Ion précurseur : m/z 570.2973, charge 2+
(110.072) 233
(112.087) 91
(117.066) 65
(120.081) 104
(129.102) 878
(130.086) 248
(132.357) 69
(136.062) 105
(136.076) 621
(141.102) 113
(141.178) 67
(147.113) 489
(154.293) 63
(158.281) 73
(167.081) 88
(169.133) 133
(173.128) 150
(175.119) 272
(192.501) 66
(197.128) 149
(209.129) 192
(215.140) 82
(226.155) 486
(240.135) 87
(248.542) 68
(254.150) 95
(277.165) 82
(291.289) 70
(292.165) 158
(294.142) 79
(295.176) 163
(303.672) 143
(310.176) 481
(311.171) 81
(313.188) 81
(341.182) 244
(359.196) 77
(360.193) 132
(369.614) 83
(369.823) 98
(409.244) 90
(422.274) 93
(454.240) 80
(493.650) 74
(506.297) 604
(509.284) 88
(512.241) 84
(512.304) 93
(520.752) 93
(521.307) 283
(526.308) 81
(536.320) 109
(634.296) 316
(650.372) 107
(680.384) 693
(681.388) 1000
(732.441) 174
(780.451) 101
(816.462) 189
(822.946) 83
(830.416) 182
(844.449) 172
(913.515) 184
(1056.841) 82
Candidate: KPS[Phospho]QLPVYK (0.99)
Theoretical neutral mass: 1138.5788 Da
Precursor mass error: +1.1 ppm
Protein: Adenomatous polyposis coli protein (APC, P25054)
Neutral mass: 1138.580 Da
Interpreted peaks: 129.102 = y1-H2O | 130.086 = y1-NH3 | 136.076 = immonium Y | 147.113 = y1 | 209.129 = b2-NH3 | 226.155 = b2 | 292.165 = y2-H2O | 295.176 = b3-H3PO4 | 310.176 = y2 | 360.193 = int PVY | 409.244 = y3 | 506.297 = y4 | 521.307 = p-H3PO4++ | 536.320 = b5-H3PO4 | 634.296 = b5 | 732.441 = b7-H3PO4 | 816.462 = y7-H3PO4 | 830.416 = b7 | 913.515 = y8-H3PO4

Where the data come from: Organism: Homo sapiens. Sample details: material: cultured cells (cell line). The instrument was Q Exactive HF.